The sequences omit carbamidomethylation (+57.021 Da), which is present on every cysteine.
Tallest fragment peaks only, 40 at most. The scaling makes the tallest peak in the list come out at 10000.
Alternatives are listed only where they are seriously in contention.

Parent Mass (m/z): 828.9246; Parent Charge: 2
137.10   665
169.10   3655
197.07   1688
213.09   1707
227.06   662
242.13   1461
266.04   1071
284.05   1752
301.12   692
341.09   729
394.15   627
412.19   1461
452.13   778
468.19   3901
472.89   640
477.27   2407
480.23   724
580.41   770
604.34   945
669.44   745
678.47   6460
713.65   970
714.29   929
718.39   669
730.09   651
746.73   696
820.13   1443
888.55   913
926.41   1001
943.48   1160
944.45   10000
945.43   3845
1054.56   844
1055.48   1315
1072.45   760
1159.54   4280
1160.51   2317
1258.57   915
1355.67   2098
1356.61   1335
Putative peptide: ETAPVSQPENK(+8.01)PESK(+8.01)
Match probability: 0.99
Alternative assignments: nothing close
PTMs: a heavy SILAC label on K11 and a heavy SILAC label on K15
Calculated monoisotopic mass: 1655.8337 Da
Error: +0.6 ppm
Backbone bonds with an ion: 10 of 14
Protein match: BAG family molecular chaperone regulator 3 (BAG3, O95817)
Species: Homo sapiens
Residues the ladder does not order: E1-T2, P8-E9, P12-E13, S14-K15
Explained peaks: 944.45 y8, 678.47 y12^2, 1159.54 y10, 468.19 y4, 945.43 y8 13C, 1160.51 y10 13C, 1355.67 y12, 284.05 b3-H2O, 213.09 b2-H2O, 242.13 y2, 820.13 parent-H2O^2, 1356.61 y12 13C, 1055.48 y9-NH3, 926.41 y8-H2O, 713.65 y13^2, 604.34 y5, 1258.57 y11, 1054.56 y9-H2O, 580.41 y10^2, 1072.45 y9, 669.44 y12-H2O^2, 480.23 b5-H2O, 718.39 y6, 137.10 y1-H2O, 472.89 y8^2

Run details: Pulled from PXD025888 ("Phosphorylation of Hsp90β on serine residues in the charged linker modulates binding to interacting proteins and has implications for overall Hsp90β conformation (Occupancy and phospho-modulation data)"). The sample was sourced from Homo sapiens. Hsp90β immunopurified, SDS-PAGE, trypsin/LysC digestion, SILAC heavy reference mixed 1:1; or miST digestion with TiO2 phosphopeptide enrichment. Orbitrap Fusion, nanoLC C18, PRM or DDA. Run on Orbitrap Fusion. Fragment m/z values are accurate only to about 0.5.